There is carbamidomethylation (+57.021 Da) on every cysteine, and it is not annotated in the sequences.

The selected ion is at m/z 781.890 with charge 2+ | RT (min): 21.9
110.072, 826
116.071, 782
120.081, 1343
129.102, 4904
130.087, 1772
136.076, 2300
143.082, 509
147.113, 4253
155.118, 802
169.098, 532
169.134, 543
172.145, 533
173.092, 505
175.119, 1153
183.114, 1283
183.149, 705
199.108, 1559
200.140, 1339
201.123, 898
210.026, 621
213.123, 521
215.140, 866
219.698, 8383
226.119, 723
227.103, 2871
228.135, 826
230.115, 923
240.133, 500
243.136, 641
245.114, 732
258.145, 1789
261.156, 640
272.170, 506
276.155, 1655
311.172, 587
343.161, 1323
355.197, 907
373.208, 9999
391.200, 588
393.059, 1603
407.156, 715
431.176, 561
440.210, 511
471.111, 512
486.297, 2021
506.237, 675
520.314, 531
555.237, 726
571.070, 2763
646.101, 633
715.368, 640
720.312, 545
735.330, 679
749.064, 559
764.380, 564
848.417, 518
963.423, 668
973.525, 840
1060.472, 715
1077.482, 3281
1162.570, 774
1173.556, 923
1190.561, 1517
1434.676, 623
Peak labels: {"373.208": "y3", "129.102": "y1-H2O", "147.113": "y1", "1077.482": "b9", "227.103": "PE internal", "136.076": "imm. Y", "486.297": "y4", "258.145": "y2-H2O", "130.087": "y1-NH3", "276.155": "y2", "199.108": "PE-CO internal", "1190.561": "b10", "200.140": "b2", "343.161": "LND internal", "183.114": "b2-NH3", "1173.556": "b10-NH3", "355.197": "y3-H2O", "228.135": "LN internal", "1162.570": "a10", "555.237": "b5-NH3", "407.156": "ENY internal", "735.330": "b6", "715.368": "y6", "1434.676": "y12", "391.200": "NYL internal", "311.172": "b3-H2O", "172.145": "a2", "848.417": "b7", "440.210": "b4-H2O"}
Peptide matches: {"KAEENYLNDIPEK": 0.99}
Modified residues: none
Matched intensity: 60%
Protein: Chaperone protein ClpB1 (PF3D7_0816600, Q8IB03)
Protein positions: 722-734
Taxon: Plasmodium falciparum
Precursor neutral mass: 1561.765 Da

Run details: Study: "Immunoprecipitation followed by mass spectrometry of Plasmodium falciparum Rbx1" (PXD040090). The sample material stems from Plasmodium falciparum 3D7. Interaction partners of the Plasmodium falciparum RING-box protein Rbx1 were identified by Myc-Trap immunoprecipitation from parasites episomally expressing myc-tagged PfRbx1. Wild type D10 parasites processed the same way served as the control, with three experiments each. Sample details: genotype: episomal PfRbx1-myc expression; treatment: Myc-Trap immunoprecipitation; extract: anti-Myc immunoprecipitate eluate. The protease used was trypsin. Instrument = Q Exactive HF; fragmentation = HCD.